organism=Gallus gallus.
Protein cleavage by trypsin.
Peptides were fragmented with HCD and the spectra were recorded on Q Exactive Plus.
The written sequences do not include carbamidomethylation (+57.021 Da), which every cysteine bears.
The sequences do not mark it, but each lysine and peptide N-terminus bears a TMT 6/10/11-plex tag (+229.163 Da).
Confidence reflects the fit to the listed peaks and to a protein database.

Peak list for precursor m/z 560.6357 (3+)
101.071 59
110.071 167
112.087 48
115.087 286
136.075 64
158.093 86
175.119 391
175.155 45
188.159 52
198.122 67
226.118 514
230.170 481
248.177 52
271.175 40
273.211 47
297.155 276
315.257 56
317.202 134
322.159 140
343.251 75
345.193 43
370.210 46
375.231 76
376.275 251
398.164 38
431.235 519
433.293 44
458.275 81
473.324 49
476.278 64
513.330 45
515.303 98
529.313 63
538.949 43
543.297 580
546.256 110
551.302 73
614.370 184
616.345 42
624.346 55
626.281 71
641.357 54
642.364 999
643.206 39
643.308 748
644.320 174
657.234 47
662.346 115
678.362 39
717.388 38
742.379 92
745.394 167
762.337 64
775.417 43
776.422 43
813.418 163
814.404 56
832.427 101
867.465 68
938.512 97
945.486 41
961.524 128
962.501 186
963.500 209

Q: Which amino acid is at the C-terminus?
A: Arginine, R.

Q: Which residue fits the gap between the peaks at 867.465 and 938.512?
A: Observed 71.047, residue mass 71.037, matched to alanine (A).

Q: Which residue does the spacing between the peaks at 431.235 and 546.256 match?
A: The residue mass of aspartate (D) is 115.027, which matches the gap of 115.021.

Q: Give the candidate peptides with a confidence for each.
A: SPEVPQAVPDGQAR, confident

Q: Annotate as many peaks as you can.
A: {"immonium Q": 101.071, "immonium R-NH3": 112.087, "y1-NH3": 158.093, "y1": 175.119, "int(PQ-CO)": 198.122, "int(PQ)": 226.118, "tag ion": 230.170, "int(PQA)": 297.155, "b1": 317.202, "y6++": 322.159, "int(PDGQ)": 398.164, "y4": 431.235, "a3": 515.303, "b3": 543.297, "y5": 546.256, "a4": 614.370, "b4-H2O": 624.346, "y6-NH3": 626.281, "b4": 642.364, "y6": 643.308, "y7": 742.379, "y8": 813.418, "b6": 867.465, "b7": 938.512}